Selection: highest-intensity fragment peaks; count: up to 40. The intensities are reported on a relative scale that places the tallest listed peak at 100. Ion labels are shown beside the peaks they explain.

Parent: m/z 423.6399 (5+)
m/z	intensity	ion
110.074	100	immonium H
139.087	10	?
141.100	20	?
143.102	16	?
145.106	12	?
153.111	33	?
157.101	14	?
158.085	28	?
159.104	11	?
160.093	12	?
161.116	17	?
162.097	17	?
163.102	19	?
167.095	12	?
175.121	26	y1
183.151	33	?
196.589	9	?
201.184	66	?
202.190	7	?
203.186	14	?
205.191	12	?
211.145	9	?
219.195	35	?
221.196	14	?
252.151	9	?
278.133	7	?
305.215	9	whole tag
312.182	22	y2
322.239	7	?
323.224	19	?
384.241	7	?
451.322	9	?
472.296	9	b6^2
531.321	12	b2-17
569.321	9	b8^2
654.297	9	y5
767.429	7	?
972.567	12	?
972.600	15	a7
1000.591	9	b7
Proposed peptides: {"(+304.21)-SRPLANGHPILNNNHR": "probable"}
PTMs: an iTRAQ 8-plex tag on the N-terminus; Molecular formula: C83[13C]7H148N33[15N]O25; Monoisotopic mass: 2113.1560 Da; Intensity explained: 31%; Backbone bonds with an ion: 6 of 15; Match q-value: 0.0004; Source protein: Ceramide synthase 2 (CERS2, Q96G23); Position in protein: 362-377; Protein's organism: Homo sapiens; Stretches of unproven order: S1-N6, P9-L11

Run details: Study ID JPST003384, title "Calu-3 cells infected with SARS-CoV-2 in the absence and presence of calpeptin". The origin of the sample is Homo sapiens. Experimental condition: strain: Calu-3; material: cells. Digested with trypsin. The instrument in this experiment was TripleTOF 5600.